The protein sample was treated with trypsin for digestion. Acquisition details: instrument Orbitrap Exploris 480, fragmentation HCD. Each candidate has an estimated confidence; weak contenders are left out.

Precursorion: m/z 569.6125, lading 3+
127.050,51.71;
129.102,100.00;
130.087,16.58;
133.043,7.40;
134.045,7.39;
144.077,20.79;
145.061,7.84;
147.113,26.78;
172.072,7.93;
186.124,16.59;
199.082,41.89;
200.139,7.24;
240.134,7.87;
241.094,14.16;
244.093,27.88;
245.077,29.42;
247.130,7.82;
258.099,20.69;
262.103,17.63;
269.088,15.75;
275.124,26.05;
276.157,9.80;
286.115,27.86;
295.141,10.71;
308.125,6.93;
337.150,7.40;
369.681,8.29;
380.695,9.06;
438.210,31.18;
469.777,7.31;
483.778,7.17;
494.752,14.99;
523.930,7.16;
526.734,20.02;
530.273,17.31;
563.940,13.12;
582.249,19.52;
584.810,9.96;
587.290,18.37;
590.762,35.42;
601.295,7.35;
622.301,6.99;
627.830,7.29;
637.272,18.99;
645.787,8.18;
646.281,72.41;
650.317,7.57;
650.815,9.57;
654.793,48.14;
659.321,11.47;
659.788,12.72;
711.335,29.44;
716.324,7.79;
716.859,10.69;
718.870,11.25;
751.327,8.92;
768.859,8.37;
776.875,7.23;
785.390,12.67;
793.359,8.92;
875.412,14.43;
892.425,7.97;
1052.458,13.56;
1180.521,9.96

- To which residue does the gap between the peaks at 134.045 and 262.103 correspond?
  The difference is 128.058, which corresponds to glutamine (Q), residue mass 128.059.

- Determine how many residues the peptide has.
  The peptide is 15 residues long.

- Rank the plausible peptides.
  HHTRIDDIANSGKQD
Estimated probability: 99%
Alternatives: none

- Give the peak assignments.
  y1 = 134.045, y2 = 262.103, y13++ = 716.859, y14++ = 785.390, b2 = 275.124, b6++ = 380.695, b7 = 875.412, b7++ = 438.210, b8++ = 494.752, b9++ = 530.273, b10++ = 587.290, b12++ = 659.321, y2-H2O = 244.093, y2-NH3 = 245.077, y14-NH3++ = 776.875, b11-NH3++ = 622.301, b12-H2O++ = 650.317, b12-NH3++ = 650.815, a2 = 247.130, prec-NH3+++ = 563.940

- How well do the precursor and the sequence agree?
  That is an error of +1.4 ppm, since the calculated m/z is 569.6117.

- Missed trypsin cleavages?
  2: after R4 and K13.